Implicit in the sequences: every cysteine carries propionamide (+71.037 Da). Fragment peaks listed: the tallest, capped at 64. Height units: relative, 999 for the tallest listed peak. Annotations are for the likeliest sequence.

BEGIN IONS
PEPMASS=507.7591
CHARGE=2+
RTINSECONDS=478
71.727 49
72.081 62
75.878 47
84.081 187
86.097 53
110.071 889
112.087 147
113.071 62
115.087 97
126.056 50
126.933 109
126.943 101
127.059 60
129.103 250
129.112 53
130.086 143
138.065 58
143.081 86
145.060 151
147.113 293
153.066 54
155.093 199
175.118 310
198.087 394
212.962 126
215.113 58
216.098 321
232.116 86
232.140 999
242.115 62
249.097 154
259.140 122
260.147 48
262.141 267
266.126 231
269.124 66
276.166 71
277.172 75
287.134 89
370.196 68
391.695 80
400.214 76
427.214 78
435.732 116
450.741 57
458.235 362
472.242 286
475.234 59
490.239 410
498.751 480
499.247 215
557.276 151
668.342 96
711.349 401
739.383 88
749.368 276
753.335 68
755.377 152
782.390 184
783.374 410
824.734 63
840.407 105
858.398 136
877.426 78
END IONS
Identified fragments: y2 = 232.14, precursor-H2O^2 = 498.75, b9 = 783.37, y7-NH3 = 711.35, b3-H2O = 198.09, y4 = 458.24, b3 = 216.10, y1 = 175.12, precursor-NH3^2 = 499.25, y8-NH3 = 782.39, a9 = 755.38, b7 = 557.28, b2 = 145.06, immonium R-NH3 = 112.09, a4 = 259.14, y9^2 = 435.73, b10 = 840.41, AA-CO internal = 115.09, b4 = 287.13, AA internal = 143.08, y8-NH3^2 = 391.70, y9-NH3^2 = 427.21, y8^2 = 400.21, b4-H2O = 269.12, y2-NH3 = 215.11, immonium R = 129.11
Possible peptides:
* GSAAGGRPEGR | 0.99
Precursor mass error: +3.3 ppm
Share of listed intensity explained: 51%
Source protein: ATP-binding cassette sub-family C member 6 (ABCC6, G5E626)
Taxon: Bos taurus

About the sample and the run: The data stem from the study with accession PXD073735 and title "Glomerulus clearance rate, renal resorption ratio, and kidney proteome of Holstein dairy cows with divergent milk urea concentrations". This one is from Bos taurus. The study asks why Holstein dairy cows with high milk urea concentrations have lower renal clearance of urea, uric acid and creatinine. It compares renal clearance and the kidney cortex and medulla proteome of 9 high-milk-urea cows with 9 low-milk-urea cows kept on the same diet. Recorded for this sample: strain: German Holstein; material: kidney cortex and medulla; medium: total mixed ration, 15% crude protein. The peptides come from proteins digested with trypsin. The peptides were measured on Q Exactive HF.